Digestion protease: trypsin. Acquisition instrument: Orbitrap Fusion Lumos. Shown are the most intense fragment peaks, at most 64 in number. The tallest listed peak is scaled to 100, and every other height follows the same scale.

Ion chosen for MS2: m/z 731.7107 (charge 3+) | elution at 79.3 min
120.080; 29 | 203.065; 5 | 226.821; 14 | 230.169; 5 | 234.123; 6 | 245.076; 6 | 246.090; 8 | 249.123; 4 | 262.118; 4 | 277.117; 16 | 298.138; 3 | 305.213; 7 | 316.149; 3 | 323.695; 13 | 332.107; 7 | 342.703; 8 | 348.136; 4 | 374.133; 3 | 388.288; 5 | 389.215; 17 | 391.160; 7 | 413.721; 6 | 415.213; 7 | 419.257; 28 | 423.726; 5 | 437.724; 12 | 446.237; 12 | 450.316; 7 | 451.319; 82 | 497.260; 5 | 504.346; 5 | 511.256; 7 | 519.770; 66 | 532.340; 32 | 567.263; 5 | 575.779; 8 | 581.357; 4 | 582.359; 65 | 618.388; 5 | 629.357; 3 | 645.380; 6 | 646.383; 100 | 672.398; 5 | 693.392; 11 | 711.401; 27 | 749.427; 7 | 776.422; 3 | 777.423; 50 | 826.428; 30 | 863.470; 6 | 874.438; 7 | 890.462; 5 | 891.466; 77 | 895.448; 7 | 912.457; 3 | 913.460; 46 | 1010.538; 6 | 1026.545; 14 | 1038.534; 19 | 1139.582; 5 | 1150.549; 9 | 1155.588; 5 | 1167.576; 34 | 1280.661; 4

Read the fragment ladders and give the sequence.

The precursor has m/z 731.7107 and charge 3+, which gives a neutral mass of 2192.110 Da.

The y-ion series, read from the C-terminus, with a start of 19.018 (water plus a proton):
y1 451.319: +432.301 = K(+304.21)
y2 582.359: +131.040 = M
y3 711.401: +129.042 = E
y4 826.428: +115.027 = D
y5 913.460: +87.032 = S
y6 1026.545: +113.085 = L/I
y7 1155.588: +129.043 = E
Delta mass, final y ion to intact peptide (MH+): 1037.53 = a stretch that the mass alone does not identify

b series, read from the N-terminus, starting from a proton (1.007):
b1 419.257: +418.250 = N with the terminal +304.21
b2 532.340: +113.083 = L/I
b3 646.383: +114.043 = N
b4 777.423: +131.040 = M
b5 891.466: +114.043 = N
b6 1038.534: +147.068 = F
b7 1167.576: +129.042 = E
b8 1280.661: +113.085 = L/I

matched_peptide = [TMTpro]-NLNMNFELSDEMK[TMTpro]; calculated_mass = 2192.110 Da. The mass differences alone cannot distinguish L from I.

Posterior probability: 0.99
Peaks accounted for: 120.080 imm(F) | 203.065 int(SD) | 234.123 int(NF-CO) | 245.076 int(DE) | 246.090 int(NM) | 249.123 int(FE-CO) | 262.118 int(NF) | 277.117 int(FE) | 298.138 int(LSD-H2O) | 305.213 intact tag | 316.149 int(LSD) | 332.107 int(SDE) | 391.160 int(NFE) | 413.721 y4 2+ | 419.257 b1 | 451.319 y1 | 504.346 a2 | 532.340 b2 | 582.359 y2 | 618.388 a3 | 629.357 b3-NH3 | 646.383 b3 | 693.392 y3-H2O | 711.401 y3 | 749.427 a4 | 777.423 b4 | 826.428 y4 | 863.470 a5 | 874.438 b5-NH3 | 891.466 b5 | 895.448 y5-H2O | 913.460 y5 | 1010.538 a6 | 1026.545 y6 | 1038.534 b6 | 1139.582 a7 | 1150.549 b7-NH3 | 1155.588 y7 | 1167.576 b7 | 1280.661 b8